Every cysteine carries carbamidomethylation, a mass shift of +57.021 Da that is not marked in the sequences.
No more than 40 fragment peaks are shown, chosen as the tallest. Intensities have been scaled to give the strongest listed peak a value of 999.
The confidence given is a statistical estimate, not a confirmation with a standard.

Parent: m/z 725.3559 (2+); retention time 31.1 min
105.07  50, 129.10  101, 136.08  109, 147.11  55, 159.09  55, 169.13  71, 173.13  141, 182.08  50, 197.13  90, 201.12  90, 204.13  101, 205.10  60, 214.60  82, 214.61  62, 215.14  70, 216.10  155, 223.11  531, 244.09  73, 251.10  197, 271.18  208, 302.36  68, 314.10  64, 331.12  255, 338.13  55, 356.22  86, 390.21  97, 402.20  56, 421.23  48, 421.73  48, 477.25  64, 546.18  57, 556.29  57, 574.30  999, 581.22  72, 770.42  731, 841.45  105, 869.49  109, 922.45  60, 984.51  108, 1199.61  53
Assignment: SYSQDVPVPSWGK (99%)
Mods: none | Formula: C66H96N16O21 | Theoretical neutral mass: 1448.6936 Da | Error: +2.5 ppm | Bonds covered: 10 of 12 | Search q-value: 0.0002 | Cleavage: one end was not made by the enzyme
Fragment matches: 129.10 y1-H2O | 136.08 imm Y | 147.11 y1 | 159.09 imm W | 169.13 int VP-CO | 197.13 int VP | 204.13 y2 | 216.10 int SQ | 223.11 a2 | 244.09 int QD | 251.10 b2 | 331.12 int SQD | 338.13 b3 | 390.21 y3 | 477.25 y4 | 556.29 y5-H2O | 574.30 y5 | 581.22 b5 | 770.42 y7 | 869.49 y8 | 984.51 y9 | 1199.61 y11

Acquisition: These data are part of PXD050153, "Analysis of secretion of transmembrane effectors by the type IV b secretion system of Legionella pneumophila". The sample is from Legionella pneumophila. The digestion used trypsin. Precursors were fragmented using HCD; instrument: Q Exactive.